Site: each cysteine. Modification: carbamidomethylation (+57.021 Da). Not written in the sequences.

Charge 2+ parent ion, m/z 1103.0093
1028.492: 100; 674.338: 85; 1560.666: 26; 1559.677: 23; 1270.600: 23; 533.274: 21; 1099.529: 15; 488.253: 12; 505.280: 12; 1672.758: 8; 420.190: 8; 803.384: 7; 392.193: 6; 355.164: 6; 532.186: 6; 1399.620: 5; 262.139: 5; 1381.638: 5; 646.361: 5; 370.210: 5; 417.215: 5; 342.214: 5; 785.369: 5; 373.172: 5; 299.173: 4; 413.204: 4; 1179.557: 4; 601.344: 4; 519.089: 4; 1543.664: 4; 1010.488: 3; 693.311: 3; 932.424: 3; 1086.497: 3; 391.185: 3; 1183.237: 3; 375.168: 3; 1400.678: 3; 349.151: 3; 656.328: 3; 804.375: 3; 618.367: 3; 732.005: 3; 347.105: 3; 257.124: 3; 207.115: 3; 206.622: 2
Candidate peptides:
- AYGGALICEGNAPGAEPSVEDK - 99%
Theoretical neutral mass: 2204.0056 Da; Error: -0.7 ppm; Matched intensity: 78%; Bond coverage: 12 of 21; Protein: DeoR family transcriptional regulator (HWQ14_07980, A0A7H8UCN9); Neutral mass: 2204.004 Da; Residues whose order the peaks leave open: A1-G4, G10-N11, P13-A15, P17-V19, D21-K22
Matched peaks: a2 = 207.115 | y2 = 262.139 | int. GGAL = 299.173 | int. CEG = 347.105 | b4 = 349.151 | int. PGAE = 355.164 | y3-H2O = 373.172 | y3 = 391.185 | a5 = 392.193 | int. EPSV = 413.204 | b5 = 420.190 | a6 = 505.280 | b6 = 533.274 | a7 = 618.367 | b7 = 646.361 | y6-H2O = 656.328 | y6 = 674.338 | y7-H2O = 785.369 | y7 = 803.384 | y10-H2O = 1010.488 | y10 = 1028.492 | y11 = 1099.529 | y13 = 1270.600 | y14-H2O = 1381.638 | y14 = 1399.620 | y15 = 1559.677 | y16 = 1672.758

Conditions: The sample was taken from Enterobacter cloacae. Sample conditions: strain: ATCC 23355; material: cell lysate; extract: streptavidin enrichment of click-labelled proteins. Enzymatic digestion was performed using trypsin. The peptides were measured on Q Exactive Plus. Where isotope peaks gave a fragment's charge, it was converted to its singly charged m/z.